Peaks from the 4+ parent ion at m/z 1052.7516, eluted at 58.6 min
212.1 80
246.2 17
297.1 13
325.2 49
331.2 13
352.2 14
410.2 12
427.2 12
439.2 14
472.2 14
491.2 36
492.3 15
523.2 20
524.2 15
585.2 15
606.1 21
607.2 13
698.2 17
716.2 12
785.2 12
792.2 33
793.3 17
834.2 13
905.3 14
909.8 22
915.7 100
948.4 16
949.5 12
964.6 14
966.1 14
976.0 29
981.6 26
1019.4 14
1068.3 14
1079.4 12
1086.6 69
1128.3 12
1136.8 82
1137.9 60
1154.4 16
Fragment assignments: y2 at 246.2, b4 at 331.2, y4 at 491.2, y4 isotope at 492.3, b7-H2O at 585.2, y5 at 606.1, b8-H2O at 698.2, b8 at 716.2, b9-H2O at 785.2, y7 at 792.2, y7 isotope at 793.3, y14++ at 834.2, y8 at 905.3, b10-H2O at 948.4, b10-H2O isotope at 949.5, y16++ at 964.6, b20++ at 1019.4, y9 at 1068.3, b11-H2O at 1079.4, y20++ at 1136.8, b12 at 1154.4
Rank 1: GGTDGSQLSYMGLPTPNIFTGGENFHGKFEYISVDNMVK (90%)
PTMs: none
Precursor mass error: +2.5 ppm
Residues the ladder does not order: G1-D4, G5-L8, S9-G12, L13-F19, G21-E23, N24-F25, H26-E30, S33-V34, N36-M37, V38-K39

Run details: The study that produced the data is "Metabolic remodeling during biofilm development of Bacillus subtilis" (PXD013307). Organism: Bacillus subtilis subsp. subtilis NCIB 3610 = ATCC 6051 = DSM 10. Time-resolved study of metabolic remodeling during pellicle biofilm development in Bacillus subtilis, combining metabolomics, transcriptomics and proteomics. Biofilm cells were sampled at time points from 8 to 32 hours of growth; these runs are proteomic analyses of late biofilm time points. Recorded for this sample: strain: NCIB 3610; material: pellicle biofilm cells; time: 28 h. For digestion, trypsin was used. The method of fragmentation was HCD. Fragments were measured at unit resolution, so match them within 0.5 m/z.